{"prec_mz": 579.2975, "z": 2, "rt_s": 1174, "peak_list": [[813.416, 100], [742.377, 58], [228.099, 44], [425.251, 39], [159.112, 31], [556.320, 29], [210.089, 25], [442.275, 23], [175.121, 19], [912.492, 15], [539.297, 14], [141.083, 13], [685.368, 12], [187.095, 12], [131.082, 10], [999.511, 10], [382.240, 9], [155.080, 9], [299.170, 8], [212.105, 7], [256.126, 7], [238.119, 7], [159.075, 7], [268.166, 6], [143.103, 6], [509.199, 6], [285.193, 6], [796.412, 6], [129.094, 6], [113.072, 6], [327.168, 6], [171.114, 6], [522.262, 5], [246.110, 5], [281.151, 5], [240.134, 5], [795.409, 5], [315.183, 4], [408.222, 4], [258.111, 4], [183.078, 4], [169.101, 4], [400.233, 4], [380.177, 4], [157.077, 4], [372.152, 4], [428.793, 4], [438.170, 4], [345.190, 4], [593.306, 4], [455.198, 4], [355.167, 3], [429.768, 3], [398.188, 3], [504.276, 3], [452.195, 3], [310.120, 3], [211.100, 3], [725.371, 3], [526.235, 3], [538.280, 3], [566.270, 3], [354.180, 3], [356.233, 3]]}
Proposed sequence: ASSVAGENPGLR
Assignment confidence: almost certain, 99%
Other possibilities: none in contention
Calculated mass: 1156.5836 Da; Error: -2.8 ppm; Explained intensity: 62%; Backbone bonds with an ion: 8 of 11; From protein: Xylose isomerase-like TIM barrel domain-containing protein (Cgl0163, Q8NTY8); Residues: 11-22; Species: Corynebacterium glutamicum; Observed mass: 1156.580 Da; Order not shown by the fragments: A1-S2, P9-L11
Fragment matches: 813.416 y8, 742.377 y7, 228.099 b3-H2O, 425.251 y4-NH3, 556.320 y5, 442.275 y4, 175.121 y1, 912.492 y9, 539.297 y5-NH3, 685.368 y6, 131.082 a2, 999.511 y10, 155.080 internal-PG, 159.075 b2, 268.166 internal-PGL, 327.168 b4-H2O, 171.114 internal-VA, 246.110 b3, 795.409 y8-H2O, 372.152 internal-AGEN, 725.371 y7-NH3

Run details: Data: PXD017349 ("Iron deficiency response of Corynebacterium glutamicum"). The sample analysed here came from Corynebacterium glutamicum ATCC 13032. The study examines how the soil bacterium Corynebacterium glutamicum adjusts its proteome to iron limitation during growth in glucose minimal medium. Wild-type cells were grown with regular (36 µM) or low (1 µM) iron in biological triplicates, with technical replicates, and harvested in late exponential phase. They were analysed by shotgun nanoLC-MS/MS and SWATH-MS quantification. Sample details: strain: ATCC 13032; genotype: wild type; material: cells; medium: glucose minimal medium; time: late exponential phase; treatment: regular iron; dose: 36 µM iron. Protein cleavage by trypsin. Analysis was carried out on TripleTOF 6600.